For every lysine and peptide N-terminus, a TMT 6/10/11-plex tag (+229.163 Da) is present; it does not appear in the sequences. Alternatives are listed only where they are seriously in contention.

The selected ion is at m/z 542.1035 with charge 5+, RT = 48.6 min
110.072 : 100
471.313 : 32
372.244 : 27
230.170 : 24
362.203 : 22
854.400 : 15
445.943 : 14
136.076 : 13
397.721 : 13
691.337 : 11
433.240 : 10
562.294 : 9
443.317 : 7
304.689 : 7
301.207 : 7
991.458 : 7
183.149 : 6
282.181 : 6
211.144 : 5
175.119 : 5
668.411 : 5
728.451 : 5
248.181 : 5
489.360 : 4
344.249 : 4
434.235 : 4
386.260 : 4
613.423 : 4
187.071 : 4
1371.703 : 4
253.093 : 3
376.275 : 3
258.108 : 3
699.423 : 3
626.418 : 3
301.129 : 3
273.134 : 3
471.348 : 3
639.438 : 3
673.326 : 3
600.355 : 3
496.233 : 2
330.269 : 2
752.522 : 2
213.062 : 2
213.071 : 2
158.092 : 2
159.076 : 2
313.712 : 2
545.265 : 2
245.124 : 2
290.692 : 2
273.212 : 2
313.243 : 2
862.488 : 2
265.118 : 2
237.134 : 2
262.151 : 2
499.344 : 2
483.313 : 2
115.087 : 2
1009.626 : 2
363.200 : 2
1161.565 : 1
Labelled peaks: 175.119 y1 | 262.151 y2 | 363.200 y3 | 434.235 y4 | 562.294 y5 | 691.337 y6 | 854.400 y7 | 991.458 y8 | 496.233 y8^2 | 1161.565 y10 | 1371.703 y12 | 301.207 b1 | 372.244 b2 | 471.313 b3 | 304.689 b4^2 | 362.203 b5^2 | 397.721 b6^2 | 433.240 b7^2 | 668.411 b9^2 | 445.943 b9^3 | 158.092 y1-17 | 245.124 y2-17 | 545.265 y5-17 | 273.134 y5-17^2 | 673.326 y6-18 | 273.212 a1 | 344.249 a2 | 443.317 a3 | 159.076 int. DA-28 | 183.149 int. PL-28 | 187.071 int. DA | 211.144 int. PL | 237.134 int. VH | 253.093 int. HD | 258.108 int. EQ | 282.181 int. PLA | 301.129 int. HY | 471.348 int. LK | 613.423 int. AALK | 639.438 int. ALKP | 110.072 H immonium | 136.076 Y immonium | 230.170 whole tag
Shortlist: {"AAVHDAALKPLAVHYEQATSR": "99%"}
Modifications: only the fixed ones
Chemical formula: C115[13C]8H198N32[15N]2O34
Monoisotopic mass: 2705.5019 Da
Mass error: -7.7 ppm
Matched intensity: 88%
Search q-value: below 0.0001
From protein: Carbonic anhydrase (CA2, F6YS25)
Residues whose order the peaks leave open: L8-K9, P10-L11, A12-V13
Probable co-eluting peptide: IGAEVYHHLK (3+, m/z 542.32): 376.275 y1 | 489.360 y2 | 600.355 b4 | 626.418 y3 | 699.423 b5 | 862.488 b6

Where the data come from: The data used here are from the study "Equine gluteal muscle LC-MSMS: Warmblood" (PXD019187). Sample organism: Equus caballus. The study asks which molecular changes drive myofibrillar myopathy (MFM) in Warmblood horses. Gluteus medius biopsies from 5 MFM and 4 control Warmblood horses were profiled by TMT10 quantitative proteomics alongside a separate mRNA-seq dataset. Sample details: strain: Warmblood; material: gluteus medius muscle; mixed groups: myofibrillar myopathy and control horses in one TMT10 set; extract: RIPA buffer protein extract, tryptic peptides. Proteins were proteolysed with trypsin. Source instrument: Q Exactive HF.